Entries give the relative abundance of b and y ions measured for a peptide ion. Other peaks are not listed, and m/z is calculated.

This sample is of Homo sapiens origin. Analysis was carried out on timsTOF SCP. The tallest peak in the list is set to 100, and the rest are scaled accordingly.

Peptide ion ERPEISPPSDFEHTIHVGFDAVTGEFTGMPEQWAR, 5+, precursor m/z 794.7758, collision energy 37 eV
393.698  100 y6(2+)
432.235  36 y3
459.219  65 y7(2+)
512.246  19 b4
560.294  27 y4
628.301  64 b11(2+)
689.337  39 y5
712.362  45 b6
786.389  62 y6
868.418  51 b15(2+)
917.430  28 y7
936.947  39 b16(2+)
974.451  21 y8
986.482  50 b17(2+)
993.500  83 b9
1014.992  35 b18(2+)
1075.499  22 y9
1181.559  40 b21(2+)
1231.093  28 b22(2+)

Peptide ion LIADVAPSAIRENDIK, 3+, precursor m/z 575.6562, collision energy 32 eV
227.175  35 b2
260.197  48 y2
298.213  39 b3
413.239  36 b4
512.308  44 b5
571.812  100 y10(2+)
583.345  22 b6
607.330  33 y11(2+)
618.309  12 y5
656.865  52 y12(2+)
714.378  35 y13(2+)
749.897  79 y14(2+)
774.410  8 y6
887.495  26 y7
958.532  25 y8
1045.564  13 y9
1142.616  19 y10
1213.654  24 y11
1312.722  29 y12

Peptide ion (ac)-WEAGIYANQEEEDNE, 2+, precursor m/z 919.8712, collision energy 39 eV
262.103  94 y2
377.130  84 y3
506.173  33 y4
635.216  61 y5
764.258  93 y6
833.383  17 b7
1075.484  100 b9
1204.527  83 b10
1353.544  43 y11

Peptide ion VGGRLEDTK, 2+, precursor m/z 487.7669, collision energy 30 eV
248.160  35 y2
363.187  24 y3
370.220  37 b4
483.304  19 b5
492.230  9 y4
605.314  16 y5
612.346  24 b6
727.373  100 b7
761.415  31 y6
818.437  11 y7
828.421  18 b8
875.458  13 y8

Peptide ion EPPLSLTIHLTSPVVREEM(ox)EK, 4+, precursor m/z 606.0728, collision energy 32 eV
423.191  46 y3
524.271  67 b5
566.787  53 y9(2+)
610.303  54 y10(2+)
660.827  100 y11(2+)
717.369  35 y12(2+)
785.898  77 y13(2+)
993.022  59 y17(2+)
1101.630  16 b10

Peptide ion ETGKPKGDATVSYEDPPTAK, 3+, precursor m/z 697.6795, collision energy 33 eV
231.098  19 b2
288.119  20 b3
319.198  11 y3
416.214  12 b4
416.250  29 y4
460.722  23 y8(2+)
493.251  26 b10(2+)
504.238  21 y9(2+)
513.303  100 y5
542.785  25 b11(2+)
553.772  15 y10(2+)
586.301  33 b12(2+)
628.330  32 y6
639.814  15 y12(2+)
641.362  23 b6
667.833  23 b13(2+)
697.328  2 y13(2+)
698.383  6 b7
732.354  21 b14(2+)
757.373  33 y7
789.868  26 b15(2+)
789.886  10 y15(2+)
813.410  26 b8
838.394  26 b16(2+)
838.412  18 y16(2+)
884.447  4 b9
902.460  21 y17(2+)
920.436  30 y8
930.971  17 y18(2+)
972.963  23 b19(2+)
985.495  19 b10
1007.468  41 y9
1084.563  11 b11
1106.536  12 y10
1171.595  6 b12
1578.728  11 b15

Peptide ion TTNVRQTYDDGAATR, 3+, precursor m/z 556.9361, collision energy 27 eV
317.146  55 b3
347.204  37 y3
401.214  88 b7(2+)
418.241  83 y4
475.262  63 y5
482.746  91 b8(2+)
590.289  58 y6
676.831  66 y12(2+)
705.316  100 y7
733.853  93 y13(2+)
801.421  20 b7
868.380  28 y8
964.485  39 b8

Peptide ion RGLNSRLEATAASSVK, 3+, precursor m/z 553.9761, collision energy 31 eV
333.213  68 y3
420.245  31 y4
585.323  68 b11(2+)
620.841  100 b12(2+)
663.367  20 y7
664.357  43 b13(2+)
707.873  90 b14(2+)
757.408  77 b15(2+)

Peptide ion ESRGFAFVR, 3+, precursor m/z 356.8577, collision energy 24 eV
274.187  100 y2
373.183  85 b3
421.256  96 y3
470.262  100 y8(2+)
492.293  59 y4
577.273  57 b5
648.310  26 b6
696.383  34 y6

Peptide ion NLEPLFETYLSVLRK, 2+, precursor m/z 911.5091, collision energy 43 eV
228.134  100 b2
357.177  88 b3
416.298  50 y3
515.366  46 y4
567.314  56 b5
715.482  69 y6
843.425  55 b7
878.546  37 y7
979.594  44 y8
1108.636  42 y9
1368.789  42 y11
1465.841  46 y12